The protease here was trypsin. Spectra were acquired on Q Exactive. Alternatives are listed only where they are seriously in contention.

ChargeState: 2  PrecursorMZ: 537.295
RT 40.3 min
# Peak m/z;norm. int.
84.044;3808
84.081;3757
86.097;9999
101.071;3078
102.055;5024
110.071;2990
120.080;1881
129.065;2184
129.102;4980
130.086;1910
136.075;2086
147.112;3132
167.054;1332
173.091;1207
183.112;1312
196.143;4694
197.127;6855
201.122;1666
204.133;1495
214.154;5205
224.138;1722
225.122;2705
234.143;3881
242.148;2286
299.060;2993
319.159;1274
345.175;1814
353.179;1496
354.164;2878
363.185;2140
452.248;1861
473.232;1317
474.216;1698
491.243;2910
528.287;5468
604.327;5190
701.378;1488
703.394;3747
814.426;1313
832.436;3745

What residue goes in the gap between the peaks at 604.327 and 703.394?
gap=99.067; residue=valine (V); residue mass=99.068

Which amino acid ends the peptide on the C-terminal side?
Lysine, symbol K.

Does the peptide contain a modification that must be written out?
None.

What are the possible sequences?
1. QIEVLQESK | 0.99

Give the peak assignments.
Imm-L/I at 86.10, p-H2O^2 at 528.29, a2 at 214.15, y5 at 604.33, Imm-E at 102.06, y1-H2O at 129.10, y2 at 234.14, Imm-E-H2O at 84.04, Imm-K-NH3 at 84.08, y6 at 703.39, y7 at 832.44, y1 at 147.11, a1 at 101.07, y4 at 491.24, b3-NH3 at 354.16, b2-NH3 at 225.12, b2 at 242.15, y3 at 363.19, y1-NH3 at 130.09, b4-H2O at 452.25, y3-H2O at 345.18, b2-H2O at 224.14, y4-NH3 at 474.22, b3-H2O at 353.18, y4-H2O at 473.23, y7-H2O at 814.43